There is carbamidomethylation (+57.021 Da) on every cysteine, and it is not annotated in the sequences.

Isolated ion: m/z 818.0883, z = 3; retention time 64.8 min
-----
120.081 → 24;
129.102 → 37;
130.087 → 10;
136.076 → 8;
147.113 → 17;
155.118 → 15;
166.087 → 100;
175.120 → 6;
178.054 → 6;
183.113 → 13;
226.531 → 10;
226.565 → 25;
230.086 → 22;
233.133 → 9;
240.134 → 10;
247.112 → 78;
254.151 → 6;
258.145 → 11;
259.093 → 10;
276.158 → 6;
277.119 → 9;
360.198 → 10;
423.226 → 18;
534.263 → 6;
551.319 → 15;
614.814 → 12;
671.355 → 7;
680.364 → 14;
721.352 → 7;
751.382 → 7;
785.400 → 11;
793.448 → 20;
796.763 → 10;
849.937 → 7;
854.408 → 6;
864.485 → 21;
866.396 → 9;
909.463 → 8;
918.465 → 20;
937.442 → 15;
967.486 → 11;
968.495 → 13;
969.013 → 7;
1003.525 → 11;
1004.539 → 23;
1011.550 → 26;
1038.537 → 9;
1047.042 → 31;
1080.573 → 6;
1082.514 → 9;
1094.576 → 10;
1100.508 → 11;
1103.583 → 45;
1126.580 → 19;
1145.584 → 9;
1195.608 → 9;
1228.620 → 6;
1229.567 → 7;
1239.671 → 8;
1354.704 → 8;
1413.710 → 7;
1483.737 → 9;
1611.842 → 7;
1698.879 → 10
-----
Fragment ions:
| m/z | ion |
|---|---|
| 247.112 | b2 |
| 1103.583 | y19++ |
| 129.102 | y1-H2O |
| 1047.042 | y18++ |
| 1011.550 | y8 |
| 120.081 | F immonium |
| 864.485 | y7 |
| 793.448 | y6 |
| 918.465 | y15++ |
| 1126.580 | y9 |
| 423.226 | y3 |
| 147.113 | y1 |
| 551.319 | y4 |
| 680.364 | y5 |
| 183.113 | b2-CH4SO |
| 258.145 | y2-H2O |
| 1003.525 | y17++ |
| 360.198 | b3 |
| 1094.576 | y19-H2O++ |
| 1698.879 | y14 |
| 130.087 | y1-NH3 |
| 1483.737 | y12 |
| 1038.537 | y18-NH3++ |
| 277.119 | FE internal |
| 1239.671 | y10 |
| 909.463 | y15-H2O++ |
| 1354.704 | y11 |
| 721.352 | b13++ |
| 849.937 | y14++ |
| 1611.842 | y13 |
| 276.158 | y2 |
Rank 1: VM(+15.99)ISAVHSKEDLDFALEKFEK [0.99]
Modifications: oxidation on M2
Formula: C110H174N26O35S
Error: +3.1 ppm
Matched intensity: 56%
Cleavages seen: 18 of 20
Taxon: Fervidobacterium pennivorans
Residues whose order the peaks leave open: V1-M2, A5-V6

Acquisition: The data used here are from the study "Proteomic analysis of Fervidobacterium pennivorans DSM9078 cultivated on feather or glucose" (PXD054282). In terms of species, the sample is from Fervidobacterium pennivorans DSM 9078. Conditions of this sample: strain: DSM 9078; genome: CP003260. Proteolysis: trypsin. The spectra were recorded on Orbitrap Exploris 480.